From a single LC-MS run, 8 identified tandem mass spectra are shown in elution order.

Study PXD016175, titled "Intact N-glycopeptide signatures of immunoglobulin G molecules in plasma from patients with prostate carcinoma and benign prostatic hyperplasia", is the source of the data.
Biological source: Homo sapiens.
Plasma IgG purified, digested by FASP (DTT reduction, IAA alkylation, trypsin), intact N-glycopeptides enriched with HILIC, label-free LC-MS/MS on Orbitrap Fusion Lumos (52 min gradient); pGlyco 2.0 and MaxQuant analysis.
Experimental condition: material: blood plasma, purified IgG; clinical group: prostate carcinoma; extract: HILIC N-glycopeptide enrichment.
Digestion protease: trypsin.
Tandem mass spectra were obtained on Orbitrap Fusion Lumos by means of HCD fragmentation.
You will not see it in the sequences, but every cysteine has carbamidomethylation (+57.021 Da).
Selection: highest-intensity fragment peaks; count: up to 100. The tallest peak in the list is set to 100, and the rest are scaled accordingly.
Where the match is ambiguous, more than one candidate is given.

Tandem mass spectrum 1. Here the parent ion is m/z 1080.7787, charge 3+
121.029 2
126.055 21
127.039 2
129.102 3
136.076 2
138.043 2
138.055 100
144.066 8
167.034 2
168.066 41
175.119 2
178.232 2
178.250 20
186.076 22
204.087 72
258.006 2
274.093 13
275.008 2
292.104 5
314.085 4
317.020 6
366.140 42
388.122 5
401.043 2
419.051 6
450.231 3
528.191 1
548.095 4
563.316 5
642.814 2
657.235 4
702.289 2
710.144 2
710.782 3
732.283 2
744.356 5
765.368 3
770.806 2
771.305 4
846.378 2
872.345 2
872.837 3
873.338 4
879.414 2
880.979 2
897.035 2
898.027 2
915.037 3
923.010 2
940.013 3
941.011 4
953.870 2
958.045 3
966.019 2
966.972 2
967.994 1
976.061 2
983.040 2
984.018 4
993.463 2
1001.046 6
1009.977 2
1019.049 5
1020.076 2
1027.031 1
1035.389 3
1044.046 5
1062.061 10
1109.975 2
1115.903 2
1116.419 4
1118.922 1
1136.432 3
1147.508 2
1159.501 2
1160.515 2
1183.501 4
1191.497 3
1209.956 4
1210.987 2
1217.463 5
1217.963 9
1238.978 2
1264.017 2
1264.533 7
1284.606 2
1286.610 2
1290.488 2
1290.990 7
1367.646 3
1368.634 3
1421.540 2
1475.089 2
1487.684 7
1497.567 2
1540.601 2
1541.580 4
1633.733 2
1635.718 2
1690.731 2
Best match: YKNNSDISSTR carrying about 1956 Da of N-glycan of unsettled composition (high)
Observed mass: 3239.314 Da
Labelled peaks:
138.055: oxonium HexNAc fragment
204.087: oxonium HexNAc
366.140: oxonium HexHexNAc
168.066: oxonium HexNAc-2H2O
186.076: oxonium HexNAc-H2O
144.066: oxonium HexNAc fragment
1487.684: Y1
563.316: y5
744.356: Y1++
450.231: y4
765.368: y7
1284.606: Y0
993.463: y9
175.119: y1
879.414: y8
1633.733: Y1+Fuc
642.814: Y0++
136.076: immonium Y
528.191: oxonium Hex2HexNAc

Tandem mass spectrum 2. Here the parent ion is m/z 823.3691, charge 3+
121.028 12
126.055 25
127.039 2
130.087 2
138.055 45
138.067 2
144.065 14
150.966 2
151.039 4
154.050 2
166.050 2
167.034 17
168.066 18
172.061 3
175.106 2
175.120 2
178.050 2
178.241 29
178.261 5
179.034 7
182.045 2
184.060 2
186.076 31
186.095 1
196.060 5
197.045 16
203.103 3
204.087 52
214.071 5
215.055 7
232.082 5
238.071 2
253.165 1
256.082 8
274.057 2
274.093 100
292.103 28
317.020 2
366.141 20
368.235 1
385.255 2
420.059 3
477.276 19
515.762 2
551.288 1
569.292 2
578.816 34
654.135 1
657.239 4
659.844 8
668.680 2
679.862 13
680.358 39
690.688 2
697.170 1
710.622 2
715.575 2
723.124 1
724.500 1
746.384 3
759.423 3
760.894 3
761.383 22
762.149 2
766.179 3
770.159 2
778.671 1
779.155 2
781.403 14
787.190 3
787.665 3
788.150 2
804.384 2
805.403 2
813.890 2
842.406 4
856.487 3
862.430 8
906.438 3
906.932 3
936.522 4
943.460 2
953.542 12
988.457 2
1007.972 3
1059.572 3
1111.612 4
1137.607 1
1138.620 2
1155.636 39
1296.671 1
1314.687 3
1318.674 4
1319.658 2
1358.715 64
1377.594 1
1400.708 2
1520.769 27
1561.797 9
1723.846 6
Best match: TTPPTTATPIR and O-linked sugar of composition HexNAc2Hex2NeuAc2 (+1312.455 Da), position not fixed by the fragments (high)
Observed mass: 2467.085 Da
Labelled peaks:
274.093: oxonium NeuAc-H2O
1358.715: Y1
204.087: oxonium HexNAc
138.055: oxonium HexNAc fragment
1155.636: Y0
186.076: oxonium HexNAc-H2O
292.103: oxonium NeuAc
366.141: oxonium HexHexNAc
477.276: y9++
168.066: oxonium HexNAc-2H2O
144.065: oxonium HexNAc fragment
679.862: Y1++
953.542: y9
657.239: oxonium HexHexNAcNeuAc
936.522: y9-NH3
203.103: b2
856.487: y8
175.120: y1
385.255: y3
569.292: int PPTTAT
175.106: a2
368.235: y3-NH3

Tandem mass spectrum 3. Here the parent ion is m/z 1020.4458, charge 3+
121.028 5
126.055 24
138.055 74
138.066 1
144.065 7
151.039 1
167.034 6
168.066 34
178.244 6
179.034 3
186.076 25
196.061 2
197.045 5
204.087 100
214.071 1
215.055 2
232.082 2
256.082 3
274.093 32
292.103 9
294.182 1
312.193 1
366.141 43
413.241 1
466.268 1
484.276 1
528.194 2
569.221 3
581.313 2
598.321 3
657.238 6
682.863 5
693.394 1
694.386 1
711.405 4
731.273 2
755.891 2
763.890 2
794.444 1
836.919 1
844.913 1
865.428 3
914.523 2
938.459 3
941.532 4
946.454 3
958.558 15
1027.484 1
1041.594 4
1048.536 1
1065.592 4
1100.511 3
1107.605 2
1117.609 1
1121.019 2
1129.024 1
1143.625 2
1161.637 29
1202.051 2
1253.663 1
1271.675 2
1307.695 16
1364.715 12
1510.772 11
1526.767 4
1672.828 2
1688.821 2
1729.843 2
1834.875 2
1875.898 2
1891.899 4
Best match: TPLTAN(HexNAc5Hex4Fuc1NeuAc1)ITK (high)
Elemental formula: C123H207N17O71
Calculated mass: 3058.3110 Da
Error: +1.5 ppm
Observed mass: 3058.316 Da
Labelled peaks:
204.087: oxonium HexNAc
138.055: oxonium HexNAc fragment
366.141: oxonium HexHexNAc
168.066: oxonium HexNAc-2H2O
274.093: oxonium NeuAc-H2O
1161.637: Y1
186.076: oxonium HexNAc-H2O
1307.695: Y1+Fuc
958.558: Y0
1364.715: Y2
1510.772: Y2+Fuc
292.103: oxonium NeuAc
144.065: oxonium HexNAc fragment
657.238: oxonium HexHexNAcNeuAc
682.863: Y2++
1526.767: Y3
711.405: b7
598.321: b6
528.194: oxonium Hex2HexNAc
1688.821: Y4
755.891: Y2+Fuc++
763.890: Y3++
466.268: b5-H2O
312.193: b3
413.241: b4
484.276: b5
844.913: Y4++
294.182: b3-H2O
794.444: b8-H2O
693.394: b7-H2O

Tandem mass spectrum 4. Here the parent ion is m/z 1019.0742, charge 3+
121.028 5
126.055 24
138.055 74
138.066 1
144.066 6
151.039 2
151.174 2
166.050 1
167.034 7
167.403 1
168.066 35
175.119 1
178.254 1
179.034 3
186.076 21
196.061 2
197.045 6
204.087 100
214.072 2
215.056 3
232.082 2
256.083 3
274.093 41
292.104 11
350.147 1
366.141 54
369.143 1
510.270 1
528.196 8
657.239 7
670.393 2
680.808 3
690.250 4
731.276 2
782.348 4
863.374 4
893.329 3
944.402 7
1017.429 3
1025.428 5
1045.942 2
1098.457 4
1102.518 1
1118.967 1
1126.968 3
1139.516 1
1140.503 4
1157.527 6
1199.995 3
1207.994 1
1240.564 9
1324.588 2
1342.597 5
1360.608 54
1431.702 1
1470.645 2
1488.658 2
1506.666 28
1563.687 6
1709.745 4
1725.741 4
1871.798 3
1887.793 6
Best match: EEQFN(HexNAc4Hex4Fuc1NeuAc1)STFR (high)
Elemental formula: C123H191N19O70
Calculated mass: 3054.1970 Da
Error: +1.2 ppm
Observed mass: 3054.201 Da
Labelled peaks:
204.087: oxonium HexNAc
138.055: oxonium HexNAc fragment
1360.608: Y1
366.141: oxonium HexHexNAc
274.093: oxonium NeuAc-H2O
168.066: oxonium HexNAc-2H2O
1506.666: Y1+Fuc
186.076: oxonium HexNAc-H2O
292.104: oxonium NeuAc
528.196: oxonium Hex2HexNAc
657.239: oxonium HexHexNAcNeuAc
944.402: Y4++
144.066: oxonium HexNAc fragment
1887.793: Y4
1563.687: Y2
1157.527: Y0
1025.428: Y5++
1725.741: Y3
782.348: Y2++
863.374: Y3++
1709.745: Y2+Fuc
680.808: Y1++
369.143: b3-H2O
175.119: y1
510.270: y4

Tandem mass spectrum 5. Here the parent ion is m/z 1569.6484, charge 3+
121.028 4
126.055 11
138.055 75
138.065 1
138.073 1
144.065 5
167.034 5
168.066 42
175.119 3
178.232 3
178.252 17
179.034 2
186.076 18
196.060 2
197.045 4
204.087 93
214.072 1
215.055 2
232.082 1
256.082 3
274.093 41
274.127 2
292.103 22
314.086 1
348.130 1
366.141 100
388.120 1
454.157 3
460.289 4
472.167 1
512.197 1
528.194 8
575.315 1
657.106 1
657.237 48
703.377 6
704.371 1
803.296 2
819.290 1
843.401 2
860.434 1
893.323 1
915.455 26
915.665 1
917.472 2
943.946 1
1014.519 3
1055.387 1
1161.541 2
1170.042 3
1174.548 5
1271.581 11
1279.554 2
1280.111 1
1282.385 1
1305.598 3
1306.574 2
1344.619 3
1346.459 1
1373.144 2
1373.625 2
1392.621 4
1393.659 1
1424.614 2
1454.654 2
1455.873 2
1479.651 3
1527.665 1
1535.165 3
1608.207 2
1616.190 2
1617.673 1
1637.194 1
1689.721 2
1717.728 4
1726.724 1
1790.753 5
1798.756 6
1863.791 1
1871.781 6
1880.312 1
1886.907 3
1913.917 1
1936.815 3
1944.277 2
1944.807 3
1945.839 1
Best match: GLTFQQNASSMCVPDQDTAIR carrying about 2368 Da of N-glycan of unsettled composition (high)
Observed mass: 4705.923 Da
Labelled peaks:
366.141: oxonium HexHexNAc
204.087: oxonium HexNAc
138.055: oxonium HexNAc fragment
657.237: oxonium HexHexNAcNeuAc
168.066: oxonium HexNAc-2H2O
274.093: oxonium NeuAc-H2O
915.455: y8
292.103: oxonium NeuAc
186.076: oxonium HexNAc-H2O
1271.581: Y1++
528.194: oxonium Hex2HexNAc
703.377: y6
1174.548: y10
144.065: oxonium HexNAc fragment
460.289: y4
1392.621: y12
1344.619: Y1+Fuc++
1170.042: Y0++
1014.519: y9
1479.651: y13
1535.165: Y4++
175.119: y1
1305.598: y11
1616.190: Y5++
843.401: b8-NH3
1424.614: b13
1373.144: Y2++
575.315: y5
512.197: oxonium HexHexNAcFuc
860.434: b8

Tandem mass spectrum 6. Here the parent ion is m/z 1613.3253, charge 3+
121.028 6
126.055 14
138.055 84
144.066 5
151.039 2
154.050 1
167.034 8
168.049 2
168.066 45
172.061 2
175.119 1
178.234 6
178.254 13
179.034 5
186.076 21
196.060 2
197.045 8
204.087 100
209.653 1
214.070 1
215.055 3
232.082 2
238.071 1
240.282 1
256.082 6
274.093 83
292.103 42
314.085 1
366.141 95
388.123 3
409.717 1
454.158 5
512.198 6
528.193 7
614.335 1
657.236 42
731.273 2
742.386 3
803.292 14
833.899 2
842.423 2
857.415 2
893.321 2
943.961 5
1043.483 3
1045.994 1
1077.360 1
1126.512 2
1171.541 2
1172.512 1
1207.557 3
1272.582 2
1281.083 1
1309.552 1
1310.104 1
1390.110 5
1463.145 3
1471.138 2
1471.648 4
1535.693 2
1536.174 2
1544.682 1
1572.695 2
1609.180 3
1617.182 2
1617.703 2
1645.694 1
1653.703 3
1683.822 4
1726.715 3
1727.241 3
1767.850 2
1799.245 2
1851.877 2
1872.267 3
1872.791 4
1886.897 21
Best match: LANLTQGEDQYYLR, glycosylated (about 3153 Da of glycan, composition uncertain), taking the precursor as the M+1 isotope peak (high)
Observed mass: 4836.954 Da
Labelled peaks:
204.087: oxonium HexNAc
366.141: oxonium HexHexNAc
138.055: oxonium HexNAc fragment
274.093: oxonium NeuAc-H2O
168.066: oxonium HexNAc-2H2O
292.103: oxonium NeuAc
657.236: oxonium HexHexNAcNeuAc
186.076: oxonium HexNAc-H2O
1886.897: Y1
528.193: oxonium Hex2HexNAc
512.198: oxonium HexHexNAcFuc
144.066: oxonium HexNAc fragment
943.961: Y1++
1683.822: Y0
742.386: y5
1207.557: Y4++
1043.483: y8
1126.512: Y3++
1272.582: y10
857.415: y6
842.423: Y0++
1171.541: y9
175.119: y1
614.335: y4

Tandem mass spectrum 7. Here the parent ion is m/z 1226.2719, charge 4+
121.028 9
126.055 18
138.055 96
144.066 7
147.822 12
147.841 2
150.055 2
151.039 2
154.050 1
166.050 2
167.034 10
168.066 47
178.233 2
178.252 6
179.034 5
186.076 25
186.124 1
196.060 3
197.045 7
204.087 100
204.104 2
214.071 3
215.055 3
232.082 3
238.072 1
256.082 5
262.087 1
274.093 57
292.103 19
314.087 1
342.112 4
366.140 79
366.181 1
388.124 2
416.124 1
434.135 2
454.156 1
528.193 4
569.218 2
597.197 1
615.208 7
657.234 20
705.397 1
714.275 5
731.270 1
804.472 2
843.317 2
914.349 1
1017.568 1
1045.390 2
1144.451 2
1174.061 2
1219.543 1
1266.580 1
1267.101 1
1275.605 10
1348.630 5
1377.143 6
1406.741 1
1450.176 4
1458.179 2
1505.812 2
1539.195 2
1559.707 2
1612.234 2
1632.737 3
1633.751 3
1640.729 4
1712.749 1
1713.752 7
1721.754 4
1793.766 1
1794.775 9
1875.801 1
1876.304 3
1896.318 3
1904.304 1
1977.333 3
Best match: LAGKPTHVN(HexNAc5Hex5Fuc1NeuAc2)VSVVMAEVDGTCY picked at isotope +1 (high)
Elemental formula: C199H322N34O103S2
Calculated mass: 4900.0445 Da
Observed mass: 4901.058 Da (M+1 peak)
Labelled peaks:
204.087: oxonium HexNAc
138.055: oxonium HexNAc fragment
366.140: oxonium HexHexNAc
274.093: oxonium NeuAc-H2O
168.066: oxonium HexNAc-2H2O
186.076: oxonium HexNAc-H2O
657.234: oxonium HexHexNAcNeuAc
292.103: oxonium NeuAc
1275.605: Y1++
144.066: oxonium HexNAc fragment
615.208: y5
1377.143: Y2++
1348.630: Y1+Fuc++
714.275: y6
342.112: y2
528.193: oxonium Hex2HexNAc
1450.176: Y2+Fuc++
1045.390: y9
1539.195: Y4++
1174.061: Y0++
1458.179: Y3++
434.135: int DGTC
804.472: b8
843.317: y7
1144.451: y10
597.197: y5-H2O
914.349: y8
186.124: int GK
262.087: int TC
705.397: b7
1017.568: b10

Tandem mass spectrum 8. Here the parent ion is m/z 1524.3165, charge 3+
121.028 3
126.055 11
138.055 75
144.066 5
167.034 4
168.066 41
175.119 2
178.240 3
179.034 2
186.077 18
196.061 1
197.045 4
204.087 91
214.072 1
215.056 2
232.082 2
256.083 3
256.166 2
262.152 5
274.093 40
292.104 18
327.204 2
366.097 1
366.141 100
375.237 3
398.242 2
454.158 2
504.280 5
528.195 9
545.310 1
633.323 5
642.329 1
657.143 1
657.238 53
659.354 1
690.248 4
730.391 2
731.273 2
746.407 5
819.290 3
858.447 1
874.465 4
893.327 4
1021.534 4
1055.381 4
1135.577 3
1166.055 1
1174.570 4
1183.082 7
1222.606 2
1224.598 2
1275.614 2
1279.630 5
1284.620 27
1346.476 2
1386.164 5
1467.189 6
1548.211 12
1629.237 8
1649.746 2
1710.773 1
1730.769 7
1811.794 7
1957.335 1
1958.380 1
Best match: AALAAFNAQNN(HexNAc4Hex5NeuAc2)GSNFQLEEISR picked at isotope +1 (high)
Elemental formula: C185H293N37O96
Calculated mass: 4568.9183 Da
Observed mass: 4569.928 Da (M+1 peak)
Labelled peaks:
366.141: oxonium HexHexNAc
204.087: oxonium HexNAc
138.055: oxonium HexNAc fragment
657.238: oxonium HexHexNAcNeuAc
168.066: oxonium HexNAc-2H2O
274.093: oxonium NeuAc-H2O
1284.620: Y1++
186.077: oxonium HexNAc-H2O
292.104: oxonium NeuAc
1548.211: Y4++
528.195: oxonium Hex2HexNAc
1629.237: Y5++
1183.082: Y0++
1467.189: Y3++
1279.630: y11
746.407: y6
1386.164: Y2++
262.152: y2
144.066: oxonium HexNAc fragment
633.323: y5
504.280: y4
874.465: y7
1021.534: y8
1135.577: y9
375.237: y3
1222.606: y10
730.391: b8
256.166: b3
175.119: y1
327.204: b4
398.242: b5
858.447: b9
545.310: b6
659.354: b7
642.329: b7-NH3